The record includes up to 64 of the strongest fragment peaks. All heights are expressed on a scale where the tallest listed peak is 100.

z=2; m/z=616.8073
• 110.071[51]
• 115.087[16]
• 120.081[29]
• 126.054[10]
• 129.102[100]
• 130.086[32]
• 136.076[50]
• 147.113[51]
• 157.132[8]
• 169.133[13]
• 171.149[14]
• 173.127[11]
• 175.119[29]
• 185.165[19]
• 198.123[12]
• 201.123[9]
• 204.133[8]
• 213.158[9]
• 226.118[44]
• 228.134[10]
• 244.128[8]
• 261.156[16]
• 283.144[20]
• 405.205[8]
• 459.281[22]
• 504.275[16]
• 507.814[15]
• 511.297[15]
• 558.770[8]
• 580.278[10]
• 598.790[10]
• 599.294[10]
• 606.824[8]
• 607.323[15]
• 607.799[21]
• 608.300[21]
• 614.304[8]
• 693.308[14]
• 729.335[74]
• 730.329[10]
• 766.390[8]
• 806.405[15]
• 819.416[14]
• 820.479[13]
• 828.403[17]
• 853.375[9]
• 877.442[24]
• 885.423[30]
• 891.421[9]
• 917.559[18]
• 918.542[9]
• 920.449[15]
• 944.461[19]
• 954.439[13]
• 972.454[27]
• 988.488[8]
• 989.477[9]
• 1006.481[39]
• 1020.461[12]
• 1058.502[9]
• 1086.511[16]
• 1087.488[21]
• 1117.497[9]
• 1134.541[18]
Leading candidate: RFYFDVGSNK, probability 99%
Monoisotopic mass: 1231.5986 Da | Share of listed intensity explained: 46% | Observed mass: 1231.600 Da | Residues the ladder does not order: R1-F4
Fragment assignments:
ion	m/z
y1	147.113
y2	261.156
y4	405.205
y5	504.275
b4	614.304
b5	729.335
b6	828.403
b7	885.423
b8	972.454
b9	1086.511
y1-H2O	129.102
y1-NH3	130.086
y2-NH3	244.128
y9-H2O	1058.502
b8-H2O	954.439
a8	944.461
precursor-H2O++	607.799
precursor-NH3++	608.300
Imm-F	120.081
Imm-Y	136.076

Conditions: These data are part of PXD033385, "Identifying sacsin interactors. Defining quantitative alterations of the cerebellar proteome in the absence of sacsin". Species listed for the study: Homo sapiens and Mus musculus. Sample conditions: strain: C57BL/6; material: cerebellum; genotype: Sacs knockout; extract: whole tissue lysate (8 M urea); method: Orbitrap Exploris 480. The peptides come from proteins digested with trypsin. Fragmentation = HCD.